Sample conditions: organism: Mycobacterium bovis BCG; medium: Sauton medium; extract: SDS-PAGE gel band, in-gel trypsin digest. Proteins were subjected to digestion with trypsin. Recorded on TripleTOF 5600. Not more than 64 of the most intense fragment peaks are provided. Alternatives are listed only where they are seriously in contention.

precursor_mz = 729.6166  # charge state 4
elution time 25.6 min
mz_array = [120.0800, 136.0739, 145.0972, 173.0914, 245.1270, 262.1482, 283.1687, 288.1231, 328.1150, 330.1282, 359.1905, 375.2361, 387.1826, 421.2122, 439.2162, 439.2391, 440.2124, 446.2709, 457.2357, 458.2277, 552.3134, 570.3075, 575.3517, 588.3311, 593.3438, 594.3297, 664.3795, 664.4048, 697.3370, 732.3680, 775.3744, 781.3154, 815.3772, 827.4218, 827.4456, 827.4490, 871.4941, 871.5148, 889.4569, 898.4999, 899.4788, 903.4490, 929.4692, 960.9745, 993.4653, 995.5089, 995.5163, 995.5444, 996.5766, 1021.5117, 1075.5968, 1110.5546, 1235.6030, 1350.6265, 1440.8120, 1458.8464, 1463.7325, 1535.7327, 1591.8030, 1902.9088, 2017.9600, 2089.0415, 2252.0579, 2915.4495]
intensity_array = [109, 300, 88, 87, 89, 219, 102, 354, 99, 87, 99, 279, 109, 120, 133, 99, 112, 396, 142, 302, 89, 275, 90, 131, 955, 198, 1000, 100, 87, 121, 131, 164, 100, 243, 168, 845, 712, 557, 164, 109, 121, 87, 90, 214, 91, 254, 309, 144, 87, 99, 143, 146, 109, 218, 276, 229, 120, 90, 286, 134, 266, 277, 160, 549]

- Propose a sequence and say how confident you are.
  TADVAIDEIIVHDAQVDDPAYAFALSR
ID confidence: 99%

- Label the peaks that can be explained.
  120.0800 [immonium F], 136.0739 [immonium Y], 145.0972 [a2], 173.0914 [b2], 245.1270 [y2-NH3], 262.1482 [y2], 288.1231 [b3], 328.1150 [int DDP], 330.1282 [int VDD], 359.1905 [a4], 375.2361 [y3], 387.1826 [b4], 440.2124 [b5-H2O], 446.2709 [y4], 458.2277 [b5], 593.3438 [y5], 664.3795 [y6], 732.3680 [b14^2+], 815.3772 [b8], 827.4456 [y7], 903.4490 [b17^2+], 960.9745 [b18^2+], 995.5444 [y9], 1110.5546 [y10], 1235.6030 [b23^2+], 1463.7325 [b14], 1591.8030 [b15], 1902.9088 [b18-H2O], 2017.9600 [b19], 2089.0415 [b20], 2252.0579 [b21], 2915.4495 [precursor]

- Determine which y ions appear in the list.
  y2, y3, y4, y5, y6, y7, y9 and y10.

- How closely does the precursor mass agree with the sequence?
  Theoretical m/z 729.6160; mass error +0.8 ppm.

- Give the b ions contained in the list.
  b2, b3, b4, b5, b8, b14, b15, b17, b18, b19, b20, b21 and b23.

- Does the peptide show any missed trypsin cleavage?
  None were missed.